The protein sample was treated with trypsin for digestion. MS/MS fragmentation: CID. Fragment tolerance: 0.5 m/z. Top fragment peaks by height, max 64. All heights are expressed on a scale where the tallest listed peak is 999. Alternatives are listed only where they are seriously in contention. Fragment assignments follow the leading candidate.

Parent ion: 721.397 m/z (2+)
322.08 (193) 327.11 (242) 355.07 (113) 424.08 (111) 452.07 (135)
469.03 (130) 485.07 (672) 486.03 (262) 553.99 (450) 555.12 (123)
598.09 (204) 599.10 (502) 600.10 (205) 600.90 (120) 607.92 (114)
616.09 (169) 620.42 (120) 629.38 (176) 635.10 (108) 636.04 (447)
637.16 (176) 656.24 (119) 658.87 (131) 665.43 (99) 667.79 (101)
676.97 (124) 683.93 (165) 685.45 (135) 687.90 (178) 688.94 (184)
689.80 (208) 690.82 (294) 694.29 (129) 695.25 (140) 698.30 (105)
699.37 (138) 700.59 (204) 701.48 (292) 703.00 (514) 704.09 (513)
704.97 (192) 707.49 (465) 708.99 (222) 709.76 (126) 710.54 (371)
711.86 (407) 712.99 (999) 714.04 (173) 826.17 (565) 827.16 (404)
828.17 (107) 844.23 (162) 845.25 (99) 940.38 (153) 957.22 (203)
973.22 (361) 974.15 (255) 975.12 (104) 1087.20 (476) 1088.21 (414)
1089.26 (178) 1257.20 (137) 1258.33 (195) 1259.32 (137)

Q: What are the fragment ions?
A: 322.08 y2, 327.11 a4, 355.07 b4, 452.07 b5-NH3, 469.03 b5, 485.07 y3, 486.03 y3 iso1, 598.09 y4, 599.10 b6-NH3, 600.10 b6-NH3 iso1, 616.09 b6, 629.38 y10²⁺, 712.99 y5, 714.04 y5 iso1, 826.17 y6, 844.23 b8, 845.25 b8 iso1, 957.22 b9, 973.22 y7, 974.15 y7 iso1, 1087.20 y8, 1088.21 y8 iso1

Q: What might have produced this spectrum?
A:
- AIGLNFIDIYFR [very strong, 99%]

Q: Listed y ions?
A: y2, y3, y4, y5, y6, y7, y8 and y10.

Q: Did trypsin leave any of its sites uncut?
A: Zero.

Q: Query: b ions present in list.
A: b4, b5, b6, b8 and b9.